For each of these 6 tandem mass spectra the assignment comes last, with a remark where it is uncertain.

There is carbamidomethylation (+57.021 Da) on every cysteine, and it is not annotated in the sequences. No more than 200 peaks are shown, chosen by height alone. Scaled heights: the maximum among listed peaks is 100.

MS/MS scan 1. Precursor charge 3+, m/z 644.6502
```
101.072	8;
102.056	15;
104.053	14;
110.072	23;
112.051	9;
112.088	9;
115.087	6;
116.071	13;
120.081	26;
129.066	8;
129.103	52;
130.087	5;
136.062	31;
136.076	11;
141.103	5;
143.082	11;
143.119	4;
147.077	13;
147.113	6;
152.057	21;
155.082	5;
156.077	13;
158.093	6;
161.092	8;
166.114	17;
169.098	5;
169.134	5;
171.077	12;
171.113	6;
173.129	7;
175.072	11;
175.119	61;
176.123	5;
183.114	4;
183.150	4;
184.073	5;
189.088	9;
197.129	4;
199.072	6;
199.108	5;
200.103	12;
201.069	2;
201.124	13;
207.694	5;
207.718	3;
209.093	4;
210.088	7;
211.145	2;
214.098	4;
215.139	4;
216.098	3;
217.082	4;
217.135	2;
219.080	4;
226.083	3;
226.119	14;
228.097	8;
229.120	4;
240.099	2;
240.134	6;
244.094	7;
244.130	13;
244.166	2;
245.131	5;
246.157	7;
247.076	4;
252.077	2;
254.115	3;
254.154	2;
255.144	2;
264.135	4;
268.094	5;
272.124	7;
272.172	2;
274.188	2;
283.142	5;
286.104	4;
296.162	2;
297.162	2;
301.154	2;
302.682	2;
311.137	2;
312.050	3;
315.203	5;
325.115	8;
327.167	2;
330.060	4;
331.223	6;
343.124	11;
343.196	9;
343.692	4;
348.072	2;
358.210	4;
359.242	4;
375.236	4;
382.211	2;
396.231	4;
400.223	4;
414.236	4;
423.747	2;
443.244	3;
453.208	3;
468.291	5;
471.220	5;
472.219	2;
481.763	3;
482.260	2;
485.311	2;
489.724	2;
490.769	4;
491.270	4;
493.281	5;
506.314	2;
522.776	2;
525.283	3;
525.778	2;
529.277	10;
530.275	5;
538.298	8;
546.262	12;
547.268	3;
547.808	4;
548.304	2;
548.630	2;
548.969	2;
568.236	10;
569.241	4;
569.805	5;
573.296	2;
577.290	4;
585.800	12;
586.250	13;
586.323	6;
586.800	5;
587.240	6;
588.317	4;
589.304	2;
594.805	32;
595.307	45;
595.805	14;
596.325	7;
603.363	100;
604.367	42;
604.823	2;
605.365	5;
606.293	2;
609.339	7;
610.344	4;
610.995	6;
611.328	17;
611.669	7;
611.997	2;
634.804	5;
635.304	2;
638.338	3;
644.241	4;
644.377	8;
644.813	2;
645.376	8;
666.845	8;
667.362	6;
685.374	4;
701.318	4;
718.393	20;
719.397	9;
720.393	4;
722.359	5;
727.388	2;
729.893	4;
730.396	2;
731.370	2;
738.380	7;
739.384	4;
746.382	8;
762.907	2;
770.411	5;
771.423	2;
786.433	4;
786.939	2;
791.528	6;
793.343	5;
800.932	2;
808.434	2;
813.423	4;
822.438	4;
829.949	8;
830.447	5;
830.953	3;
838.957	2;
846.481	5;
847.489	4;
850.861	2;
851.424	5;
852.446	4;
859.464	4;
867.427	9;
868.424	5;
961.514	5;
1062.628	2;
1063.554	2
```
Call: SSSIIRGS[Phospho]PVEEAYTVR at M+1
Certainty: 0.80
Also possible: SSS[Phospho]IIRGSPVEEAYTVR at M+1 (prob. 0.10)
Fragment annotation under the best match: 175.119 (y1); 274.188 (y2); 375.236 (y3); 538.298 (y4); 609.339 (y5); 738.380 (y6); 867.427 (y7); 1063.554 (y9); 175.072 (b2); 158.093 (y1-NH3); 358.210 (y3-NH3); 296.162 (y5-H2O²⁺); 595.307 (y11-H3PO4²⁺); 729.893 (y13-H3PO4²⁺); 786.433 (y14-H3PO4²⁺); 829.949 (y15-H3PO4²⁺); 244.094 (b3-H2O); 770.411 (b8-H3PO4); 147.077 (a2); 102.056 (imm. E); 112.088 (imm. R-NH3); 136.076 (imm. Y); 176.123 (y1 iso1); 595.805 (y11-H3PO4²⁺ iso1); 610.344 (y5 iso1); 730.396 (y13-H3PO4²⁺ iso1); 739.384 (y6 iso1); 786.939 (y14-H3PO4²⁺ iso1); 830.447 (y15-H3PO4²⁺ iso1); 830.953 (y15-H3PO4²⁺ iso2); 868.424 (y7 iso1)

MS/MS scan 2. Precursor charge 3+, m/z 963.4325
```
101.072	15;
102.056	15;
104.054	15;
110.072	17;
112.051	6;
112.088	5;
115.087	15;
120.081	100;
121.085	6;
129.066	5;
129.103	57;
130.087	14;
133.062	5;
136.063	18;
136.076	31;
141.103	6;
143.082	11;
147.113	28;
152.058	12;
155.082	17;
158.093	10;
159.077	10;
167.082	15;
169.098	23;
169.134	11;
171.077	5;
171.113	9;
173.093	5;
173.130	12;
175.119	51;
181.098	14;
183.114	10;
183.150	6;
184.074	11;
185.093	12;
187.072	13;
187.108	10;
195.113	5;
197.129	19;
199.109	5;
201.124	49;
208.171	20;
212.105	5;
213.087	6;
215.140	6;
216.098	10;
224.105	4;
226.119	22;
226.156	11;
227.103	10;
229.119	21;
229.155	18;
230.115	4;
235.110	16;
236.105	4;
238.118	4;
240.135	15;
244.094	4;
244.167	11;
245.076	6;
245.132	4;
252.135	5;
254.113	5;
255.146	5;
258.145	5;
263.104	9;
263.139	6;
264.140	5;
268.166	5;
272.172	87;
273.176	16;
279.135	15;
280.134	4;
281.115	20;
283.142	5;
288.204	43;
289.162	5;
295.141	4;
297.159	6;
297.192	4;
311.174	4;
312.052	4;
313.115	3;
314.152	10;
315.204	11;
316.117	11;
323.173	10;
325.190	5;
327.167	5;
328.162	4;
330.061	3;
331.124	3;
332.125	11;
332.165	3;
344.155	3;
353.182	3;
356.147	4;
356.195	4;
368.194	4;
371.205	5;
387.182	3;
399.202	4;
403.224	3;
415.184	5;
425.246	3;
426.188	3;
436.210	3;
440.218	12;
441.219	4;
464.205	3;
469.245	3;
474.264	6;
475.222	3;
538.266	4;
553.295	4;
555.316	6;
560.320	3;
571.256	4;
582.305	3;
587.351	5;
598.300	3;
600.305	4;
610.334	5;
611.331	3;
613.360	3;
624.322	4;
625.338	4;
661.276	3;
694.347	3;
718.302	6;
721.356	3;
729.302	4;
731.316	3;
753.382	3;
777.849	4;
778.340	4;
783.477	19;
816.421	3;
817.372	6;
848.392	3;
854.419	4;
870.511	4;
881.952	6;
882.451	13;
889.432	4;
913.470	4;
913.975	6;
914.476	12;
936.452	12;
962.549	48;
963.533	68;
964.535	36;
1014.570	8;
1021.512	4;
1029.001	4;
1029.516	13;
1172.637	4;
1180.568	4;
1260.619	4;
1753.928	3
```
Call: MSIEGAINSENMS[Phospho]PSSGTGSSPVIADLR at M+1
Certainty: 0.15
Also possible: MSIEGAINSENMSPSSGTGSS[Phospho]PVIADLR at M+1 (prob. 0.10); MSIEGAINSENMSPSSGT[Phospho]GSSPVIADLR at M+1 (prob. 0.10); MS[Phospho]IEGAINSENMSPSSGTGSSPVIADLR at M+1 (prob. 0.05); something else (prob. 0.60)
Fragment annotation under the best match: 175.119 (y1); 288.204 (y2); 403.224 (y3); 474.264 (y4); 587.351 (y5); 783.477 (y7); 870.511 (y8); 1014.570 (y10); 1172.637 (y12); 332.165 (b3); 158.093 (y1-NH3); 314.152 (b3-H2O); 571.256 (b6-H2O); 102.056 (imm. E); 104.054 (imm. M); 112.088 (imm. R-NH3)

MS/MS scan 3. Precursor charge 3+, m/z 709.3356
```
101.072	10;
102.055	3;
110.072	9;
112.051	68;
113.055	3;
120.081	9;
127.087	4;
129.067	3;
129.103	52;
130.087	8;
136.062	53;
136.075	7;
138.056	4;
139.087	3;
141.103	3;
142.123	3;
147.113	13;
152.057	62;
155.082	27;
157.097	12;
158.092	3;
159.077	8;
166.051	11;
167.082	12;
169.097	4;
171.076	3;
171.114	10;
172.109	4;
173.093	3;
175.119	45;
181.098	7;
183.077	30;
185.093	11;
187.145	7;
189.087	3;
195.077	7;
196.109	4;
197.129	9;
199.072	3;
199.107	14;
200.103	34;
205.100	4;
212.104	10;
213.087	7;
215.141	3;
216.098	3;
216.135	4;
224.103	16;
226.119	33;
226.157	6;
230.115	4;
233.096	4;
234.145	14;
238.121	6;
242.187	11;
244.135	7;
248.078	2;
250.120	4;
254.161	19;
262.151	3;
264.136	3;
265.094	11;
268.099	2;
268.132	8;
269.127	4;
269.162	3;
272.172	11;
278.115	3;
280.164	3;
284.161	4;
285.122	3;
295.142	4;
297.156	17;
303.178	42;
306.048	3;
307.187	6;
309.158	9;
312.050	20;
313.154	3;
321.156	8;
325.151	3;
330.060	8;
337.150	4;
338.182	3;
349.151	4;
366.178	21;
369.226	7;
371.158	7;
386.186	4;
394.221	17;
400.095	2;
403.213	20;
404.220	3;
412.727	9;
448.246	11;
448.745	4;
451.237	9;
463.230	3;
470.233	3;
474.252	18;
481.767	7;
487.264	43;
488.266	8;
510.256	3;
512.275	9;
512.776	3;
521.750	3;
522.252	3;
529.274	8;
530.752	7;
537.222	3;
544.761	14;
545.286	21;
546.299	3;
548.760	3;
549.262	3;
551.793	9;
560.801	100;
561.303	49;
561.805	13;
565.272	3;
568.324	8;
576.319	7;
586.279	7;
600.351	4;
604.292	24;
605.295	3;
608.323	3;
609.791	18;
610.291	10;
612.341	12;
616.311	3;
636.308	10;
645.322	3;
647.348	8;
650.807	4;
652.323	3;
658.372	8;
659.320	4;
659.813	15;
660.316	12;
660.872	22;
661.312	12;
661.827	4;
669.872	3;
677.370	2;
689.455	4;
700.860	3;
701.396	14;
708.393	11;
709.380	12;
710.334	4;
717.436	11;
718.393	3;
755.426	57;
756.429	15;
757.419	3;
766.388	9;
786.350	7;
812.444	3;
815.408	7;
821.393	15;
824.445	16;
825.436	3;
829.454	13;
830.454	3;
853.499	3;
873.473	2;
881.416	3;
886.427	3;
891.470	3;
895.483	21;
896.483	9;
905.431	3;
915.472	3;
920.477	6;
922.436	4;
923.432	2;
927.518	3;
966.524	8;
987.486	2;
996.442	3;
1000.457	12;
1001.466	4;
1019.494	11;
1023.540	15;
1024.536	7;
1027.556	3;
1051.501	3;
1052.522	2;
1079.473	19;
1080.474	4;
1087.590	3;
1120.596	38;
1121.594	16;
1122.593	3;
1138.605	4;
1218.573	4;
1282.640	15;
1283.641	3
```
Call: S[Phospho]QSANRPYNPTQTIPTNR at M+1
Certainty: 0.55
Also possible: SQS[Phospho]ANRPYNPTQTIPTNR at M+1 (prob. 0.05); something else (prob. 0.40)
Fragment annotation under the best match: 175.119 (y1); 487.264 (y4); 244.135 (y4²⁺); 600.351 (y5); 701.396 (y6); 829.454 (y7); 1027.556 (y9); 915.472 (y16²⁺); 158.092 (y1-NH3); 470.233 (y4-NH3); 285.122 (b3-H3PO4); 1000.457 (b9-H3PO4); 101.072 (imm. Q); 136.075 (imm. Y); 488.266 (y4 iso1); 830.454 (y7 iso1); 1001.466 (b9-H3PO4 iso1)

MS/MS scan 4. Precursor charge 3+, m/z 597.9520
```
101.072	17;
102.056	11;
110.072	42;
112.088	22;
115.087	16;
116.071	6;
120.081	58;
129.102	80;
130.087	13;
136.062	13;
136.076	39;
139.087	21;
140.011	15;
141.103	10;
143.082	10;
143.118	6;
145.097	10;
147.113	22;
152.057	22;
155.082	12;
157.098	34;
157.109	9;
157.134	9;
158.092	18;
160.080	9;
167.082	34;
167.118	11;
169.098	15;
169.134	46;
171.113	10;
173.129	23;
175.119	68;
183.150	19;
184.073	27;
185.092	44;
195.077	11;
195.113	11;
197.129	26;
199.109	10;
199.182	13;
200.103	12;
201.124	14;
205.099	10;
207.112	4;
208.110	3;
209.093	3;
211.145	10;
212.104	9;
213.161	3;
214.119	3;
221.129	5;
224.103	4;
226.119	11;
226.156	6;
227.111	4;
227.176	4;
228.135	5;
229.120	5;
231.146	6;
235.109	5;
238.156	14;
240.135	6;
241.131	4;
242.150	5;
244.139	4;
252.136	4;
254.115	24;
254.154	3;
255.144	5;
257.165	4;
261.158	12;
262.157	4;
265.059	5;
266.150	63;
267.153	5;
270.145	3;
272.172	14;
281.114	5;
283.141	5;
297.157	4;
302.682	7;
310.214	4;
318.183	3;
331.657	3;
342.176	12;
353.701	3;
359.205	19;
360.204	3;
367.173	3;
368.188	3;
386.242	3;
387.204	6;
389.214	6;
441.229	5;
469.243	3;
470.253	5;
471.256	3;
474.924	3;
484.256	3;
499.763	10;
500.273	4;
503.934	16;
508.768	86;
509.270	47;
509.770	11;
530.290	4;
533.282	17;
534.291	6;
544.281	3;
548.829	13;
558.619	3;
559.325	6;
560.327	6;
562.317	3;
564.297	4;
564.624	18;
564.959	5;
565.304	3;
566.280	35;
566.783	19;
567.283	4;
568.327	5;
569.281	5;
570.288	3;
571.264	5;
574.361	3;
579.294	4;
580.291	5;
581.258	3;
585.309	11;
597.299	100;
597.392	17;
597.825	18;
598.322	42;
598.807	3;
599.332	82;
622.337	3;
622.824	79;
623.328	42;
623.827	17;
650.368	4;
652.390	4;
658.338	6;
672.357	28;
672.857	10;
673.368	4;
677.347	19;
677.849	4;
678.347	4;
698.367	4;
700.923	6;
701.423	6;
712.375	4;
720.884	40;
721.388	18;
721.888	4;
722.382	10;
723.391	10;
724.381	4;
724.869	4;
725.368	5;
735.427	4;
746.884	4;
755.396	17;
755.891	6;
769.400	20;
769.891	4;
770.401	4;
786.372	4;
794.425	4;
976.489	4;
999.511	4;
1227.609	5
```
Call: no reliable match

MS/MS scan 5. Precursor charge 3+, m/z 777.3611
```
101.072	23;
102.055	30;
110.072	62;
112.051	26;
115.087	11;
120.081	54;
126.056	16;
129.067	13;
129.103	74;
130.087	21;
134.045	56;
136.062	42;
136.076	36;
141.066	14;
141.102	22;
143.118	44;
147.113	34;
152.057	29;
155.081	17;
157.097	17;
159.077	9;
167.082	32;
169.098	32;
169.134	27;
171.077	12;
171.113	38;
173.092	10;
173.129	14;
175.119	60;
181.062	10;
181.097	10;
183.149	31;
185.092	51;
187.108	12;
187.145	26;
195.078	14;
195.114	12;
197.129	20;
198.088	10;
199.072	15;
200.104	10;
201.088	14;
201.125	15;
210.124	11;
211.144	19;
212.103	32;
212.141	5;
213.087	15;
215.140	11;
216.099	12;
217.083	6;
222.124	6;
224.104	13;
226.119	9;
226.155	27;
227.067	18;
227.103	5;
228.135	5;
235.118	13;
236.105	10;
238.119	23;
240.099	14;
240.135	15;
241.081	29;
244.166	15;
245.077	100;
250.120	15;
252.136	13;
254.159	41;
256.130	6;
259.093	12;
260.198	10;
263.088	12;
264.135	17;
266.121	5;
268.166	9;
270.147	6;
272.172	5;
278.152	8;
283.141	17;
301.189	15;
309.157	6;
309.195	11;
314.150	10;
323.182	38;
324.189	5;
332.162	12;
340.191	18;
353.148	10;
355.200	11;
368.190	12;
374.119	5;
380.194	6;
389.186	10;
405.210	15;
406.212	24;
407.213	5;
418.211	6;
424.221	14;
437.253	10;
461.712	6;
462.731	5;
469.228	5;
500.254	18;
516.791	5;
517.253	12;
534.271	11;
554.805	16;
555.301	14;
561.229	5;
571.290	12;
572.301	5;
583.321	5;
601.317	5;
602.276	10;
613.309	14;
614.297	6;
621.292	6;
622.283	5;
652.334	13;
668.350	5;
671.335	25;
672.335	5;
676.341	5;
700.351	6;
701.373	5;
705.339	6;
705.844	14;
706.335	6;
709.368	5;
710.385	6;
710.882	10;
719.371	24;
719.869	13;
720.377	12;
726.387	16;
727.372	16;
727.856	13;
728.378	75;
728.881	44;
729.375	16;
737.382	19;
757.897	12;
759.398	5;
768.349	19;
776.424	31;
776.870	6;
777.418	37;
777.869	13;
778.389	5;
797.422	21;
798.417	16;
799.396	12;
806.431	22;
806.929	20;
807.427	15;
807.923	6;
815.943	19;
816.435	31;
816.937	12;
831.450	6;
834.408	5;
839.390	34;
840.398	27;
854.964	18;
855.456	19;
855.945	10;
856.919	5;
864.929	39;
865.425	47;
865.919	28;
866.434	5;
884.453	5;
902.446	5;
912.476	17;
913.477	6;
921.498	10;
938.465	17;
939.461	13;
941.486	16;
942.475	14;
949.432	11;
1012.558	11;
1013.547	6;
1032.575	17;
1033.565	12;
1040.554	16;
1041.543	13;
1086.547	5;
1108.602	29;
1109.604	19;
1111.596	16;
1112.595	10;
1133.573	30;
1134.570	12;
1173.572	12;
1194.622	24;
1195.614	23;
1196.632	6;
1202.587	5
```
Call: VATT[Phospho]S[Phospho]PPPHATPVLQHQQMK at M+2
Certainty: 0.55
Also possible: VAT[Phospho]TS[Phospho]PPPHATPVLQHQQMK at M+2 (prob. 0.35); VAT[Phospho]T[Phospho]SPPPHATPVLQHQQMK at M+2 (prob. 0.05)
Fragment annotation under the best match: 147.113 (y1); 278.152 (y2); 406.212 (y3); 534.271 (y4); 671.335 (y5); 799.396 (y6); 912.476 (y7); 1108.602 (y9); 554.805 (y9²⁺); 709.368 (y12²⁺); 757.897 (y13²⁺); 806.431 (y14²⁺); 854.964 (y15²⁺); 938.465 (y16²⁺); 171.113 (b2); 129.103 (y1-H2O); 130.087 (y1-NH3); 389.186 (y3-NH3); 517.253 (y4-NH3); 797.422 (y14-H2O²⁺); 355.200 (b4-H3PO4); 143.118 (a2); 244.166 (a3); 101.072 (imm. Q); 110.072 (imm. H); 407.213 (y3 iso1); 672.335 (y5 iso1); 806.929 (y14²⁺ iso1); 807.427 (y14²⁺ iso2); 807.923 (y14²⁺ iso3); 913.477 (y7 iso1); 1109.604 (y9 iso1)

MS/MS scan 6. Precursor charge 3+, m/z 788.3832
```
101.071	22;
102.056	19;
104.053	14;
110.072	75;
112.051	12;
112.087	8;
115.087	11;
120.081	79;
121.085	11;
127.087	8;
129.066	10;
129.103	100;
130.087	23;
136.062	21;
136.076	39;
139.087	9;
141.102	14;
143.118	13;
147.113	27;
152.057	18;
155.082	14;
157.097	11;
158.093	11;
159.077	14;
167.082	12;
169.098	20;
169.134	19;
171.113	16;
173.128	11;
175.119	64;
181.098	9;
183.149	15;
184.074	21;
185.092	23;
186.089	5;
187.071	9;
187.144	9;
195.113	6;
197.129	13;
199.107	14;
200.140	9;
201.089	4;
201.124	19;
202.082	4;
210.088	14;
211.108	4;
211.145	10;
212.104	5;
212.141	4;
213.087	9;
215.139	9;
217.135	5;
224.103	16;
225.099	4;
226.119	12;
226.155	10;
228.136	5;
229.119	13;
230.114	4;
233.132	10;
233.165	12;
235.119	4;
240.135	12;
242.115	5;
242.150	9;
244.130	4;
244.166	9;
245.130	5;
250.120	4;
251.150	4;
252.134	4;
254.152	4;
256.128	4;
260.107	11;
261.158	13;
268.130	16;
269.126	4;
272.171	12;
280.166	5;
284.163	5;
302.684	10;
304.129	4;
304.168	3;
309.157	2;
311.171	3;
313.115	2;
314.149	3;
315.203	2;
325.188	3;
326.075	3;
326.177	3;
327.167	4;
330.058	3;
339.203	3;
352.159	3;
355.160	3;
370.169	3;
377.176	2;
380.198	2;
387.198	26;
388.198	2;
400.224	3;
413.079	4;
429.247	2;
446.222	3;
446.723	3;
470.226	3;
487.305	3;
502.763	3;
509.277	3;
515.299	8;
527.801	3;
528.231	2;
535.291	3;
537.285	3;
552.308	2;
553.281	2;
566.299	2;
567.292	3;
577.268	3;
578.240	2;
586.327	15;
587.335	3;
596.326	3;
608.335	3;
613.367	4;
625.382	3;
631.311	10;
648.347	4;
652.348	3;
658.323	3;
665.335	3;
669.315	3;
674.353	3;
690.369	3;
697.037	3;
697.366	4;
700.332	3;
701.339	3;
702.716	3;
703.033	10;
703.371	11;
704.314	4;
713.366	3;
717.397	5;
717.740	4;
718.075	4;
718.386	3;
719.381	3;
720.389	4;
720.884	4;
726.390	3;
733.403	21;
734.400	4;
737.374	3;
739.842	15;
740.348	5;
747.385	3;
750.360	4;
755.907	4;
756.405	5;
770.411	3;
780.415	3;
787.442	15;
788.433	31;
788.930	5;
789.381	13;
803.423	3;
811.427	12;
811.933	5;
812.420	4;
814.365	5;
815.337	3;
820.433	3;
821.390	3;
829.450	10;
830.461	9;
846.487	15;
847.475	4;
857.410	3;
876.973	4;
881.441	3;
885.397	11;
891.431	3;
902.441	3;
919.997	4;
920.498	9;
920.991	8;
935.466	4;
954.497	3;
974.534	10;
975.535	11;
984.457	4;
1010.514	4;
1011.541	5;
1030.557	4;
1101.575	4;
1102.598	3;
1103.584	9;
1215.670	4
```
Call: ASSPT[Phospho]SLQASHLQQ[Deamidated]LFAKPDR
Certainty: 0.45
Also possible: ASSPT[Phospho]SLQASHLQ[Deamidated]QLFAKPDR (prob. 0.40); something else (prob. 0.15)
Fragment annotation under the best match: 175.119 (y1); 387.198 (y3); 515.299 (y4); 586.327 (y5); 733.403 (y6); 846.487 (y7); 975.535 (y8); 1103.584 (y9); 552.308 (y9²⁺); 756.405 (y13²⁺); 820.433 (y14²⁺); 876.973 (y15²⁺); 920.498 (y16²⁺); 159.077 (b2); 158.093 (y1-NH3); 370.169 (y3-NH3); 829.450 (y7-NH3); 747.385 (y13-H2O²⁺); 811.427 (y14-H2O²⁺); 400.224 (SLQA internal); 101.071 (imm. Q); 110.072 (imm. H); 112.087 (imm. R-NH3); 120.081 (imm. F); 121.085 (imm. F iso1); 388.198 (y3 iso1); 587.335 (y5 iso1); 734.400 (y6 iso1); 811.933 (y14-H2O²⁺ iso1); 830.461 (y7-NH3 iso1)

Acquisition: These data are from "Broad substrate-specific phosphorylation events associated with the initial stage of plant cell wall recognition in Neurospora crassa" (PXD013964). The sample was obtained from Neurospora crassa. The protease used was trypsin. Acquisition instrument: Q Exactive.